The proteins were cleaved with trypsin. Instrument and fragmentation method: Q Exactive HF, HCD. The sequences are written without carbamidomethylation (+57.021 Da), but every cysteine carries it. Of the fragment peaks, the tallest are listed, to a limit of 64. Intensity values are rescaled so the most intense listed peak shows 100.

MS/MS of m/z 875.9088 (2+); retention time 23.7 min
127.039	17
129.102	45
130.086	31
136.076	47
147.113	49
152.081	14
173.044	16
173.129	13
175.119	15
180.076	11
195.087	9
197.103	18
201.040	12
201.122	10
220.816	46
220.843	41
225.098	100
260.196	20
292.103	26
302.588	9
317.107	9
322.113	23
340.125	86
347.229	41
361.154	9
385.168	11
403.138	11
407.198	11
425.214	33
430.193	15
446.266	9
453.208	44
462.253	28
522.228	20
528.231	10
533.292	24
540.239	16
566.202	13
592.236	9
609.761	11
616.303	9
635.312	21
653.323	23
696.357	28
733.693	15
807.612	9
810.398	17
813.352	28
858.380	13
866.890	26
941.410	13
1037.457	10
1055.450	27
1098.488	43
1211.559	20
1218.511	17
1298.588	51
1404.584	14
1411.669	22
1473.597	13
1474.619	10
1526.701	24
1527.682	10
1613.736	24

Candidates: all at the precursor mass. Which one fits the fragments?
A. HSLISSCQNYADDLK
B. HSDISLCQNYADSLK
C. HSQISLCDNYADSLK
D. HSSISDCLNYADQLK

Option B: HSDISLCQNYADSLK.

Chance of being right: 0.99
Peaks accounted for:
y1-H2O 129.102
y1-NH3 130.086
imm Y 136.076
y1 147.113
IS-CO internal 173.129
a2 197.103
IS internal 201.122
b2 225.098
y2 260.196
b3-H2O 322.113
b3 340.125
y3 347.229
SLC internal 361.154
CQN internal 403.138
a4 425.214
b4 453.208
y4 462.253
b5-H2O 522.228
b9^2+ 528.231
y5 533.292
b5 540.239
CQNY internal 566.202
b10^2+ 609.761
b6-H2O 635.312
b6 653.323
y6 696.357
y7 810.398
b7 813.352
precursor-H2O^2+ 866.890
b8 941.410
b9-H2O 1037.457
b9 1055.450
y9 1098.488
y10 1211.559
b10 1218.511
y11 1298.588
b12 1404.584
y12 1411.669
b13-H2O 1473.597
y13 1526.701
y14 1613.736